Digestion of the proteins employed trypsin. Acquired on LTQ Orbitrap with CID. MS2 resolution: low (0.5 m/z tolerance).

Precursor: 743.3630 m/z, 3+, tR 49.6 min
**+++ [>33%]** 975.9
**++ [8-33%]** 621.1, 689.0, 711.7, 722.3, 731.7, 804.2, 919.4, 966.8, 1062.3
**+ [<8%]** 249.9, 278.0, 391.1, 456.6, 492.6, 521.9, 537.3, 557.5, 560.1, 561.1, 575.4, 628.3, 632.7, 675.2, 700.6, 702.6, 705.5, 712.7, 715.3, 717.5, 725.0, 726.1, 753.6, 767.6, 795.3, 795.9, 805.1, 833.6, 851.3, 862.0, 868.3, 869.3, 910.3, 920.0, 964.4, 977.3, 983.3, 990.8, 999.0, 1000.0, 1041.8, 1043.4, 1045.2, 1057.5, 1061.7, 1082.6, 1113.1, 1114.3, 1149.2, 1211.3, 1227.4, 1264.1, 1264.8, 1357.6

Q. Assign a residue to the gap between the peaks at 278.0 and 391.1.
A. With a residue mass of 113.1, leucine or isoleucine (L/I) matches the gap of 113.1.

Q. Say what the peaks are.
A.
* 722.3 = y6
* 851.3 = y7
* 964.4 = y8
* 1357.6 = y11
* 862.0 = y14++
* 919.4 = y15++
* 975.9 = y16++
* 1057.5 = y17++
* 278.0 = b2
* 391.1 = b3
* 621.1 = b5
* 632.7 = b10++
* 689.0 = b11++
* 753.6 = b12++
* 990.8 = b16++
* 1062.3 = y9-NH3
* 966.8 = y16-H2O++
* 249.9 = a2
* 804.2 = b13++ or y13++

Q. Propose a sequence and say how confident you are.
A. NYLDDLHFMDIETPYLTK
Confidence: 99%

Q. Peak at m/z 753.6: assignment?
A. Identity of m/z 753.6: b12++ - the first 12 residues (NYLDDLHFMDIE), charge 2+.

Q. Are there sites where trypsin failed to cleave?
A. No site was missed.

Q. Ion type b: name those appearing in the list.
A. b2, b3, b5, b10, b11, b12 and b16.